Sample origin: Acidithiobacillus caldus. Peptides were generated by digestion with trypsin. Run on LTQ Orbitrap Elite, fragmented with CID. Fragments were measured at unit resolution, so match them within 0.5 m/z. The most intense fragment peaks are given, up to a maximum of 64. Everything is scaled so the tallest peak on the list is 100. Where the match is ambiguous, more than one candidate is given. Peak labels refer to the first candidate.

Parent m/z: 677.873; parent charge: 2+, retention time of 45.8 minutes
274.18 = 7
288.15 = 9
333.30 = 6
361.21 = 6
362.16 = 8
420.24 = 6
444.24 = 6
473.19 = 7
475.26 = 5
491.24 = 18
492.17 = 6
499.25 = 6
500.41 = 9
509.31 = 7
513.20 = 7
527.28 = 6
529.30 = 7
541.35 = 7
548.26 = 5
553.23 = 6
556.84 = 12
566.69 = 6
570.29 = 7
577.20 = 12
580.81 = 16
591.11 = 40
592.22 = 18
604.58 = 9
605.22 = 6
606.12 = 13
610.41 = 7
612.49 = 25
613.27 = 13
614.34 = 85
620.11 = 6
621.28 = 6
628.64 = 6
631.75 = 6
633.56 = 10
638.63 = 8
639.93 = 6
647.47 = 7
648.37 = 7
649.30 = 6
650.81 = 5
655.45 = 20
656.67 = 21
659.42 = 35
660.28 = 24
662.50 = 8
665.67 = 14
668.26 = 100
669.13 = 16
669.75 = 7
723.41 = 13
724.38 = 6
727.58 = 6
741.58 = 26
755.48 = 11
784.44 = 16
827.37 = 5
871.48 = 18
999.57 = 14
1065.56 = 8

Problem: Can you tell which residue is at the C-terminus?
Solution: The residue is arginine (R).

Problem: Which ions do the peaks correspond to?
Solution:
y2	274.18
y6	614.34
y8	784.44
y9	871.48
y10	999.57
y10++	500.41
y11++	556.84
y5-H2O	499.25
y10-H2O++	491.24
b5-H2O	553.23
b6-H2O	610.41
b7-H2O	723.41

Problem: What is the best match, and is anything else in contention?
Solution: ELIQSGLPGADVR - 0.99

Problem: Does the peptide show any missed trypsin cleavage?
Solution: Zero.

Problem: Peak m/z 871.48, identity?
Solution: That peak, m/z 871.48, is y9: the last 9 residues (SGLPGADVR), charge 1+.

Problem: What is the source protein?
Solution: BolA family transcriptional regulator (BAE27_07805, A0A1E7YMR4), residues 8 to 20.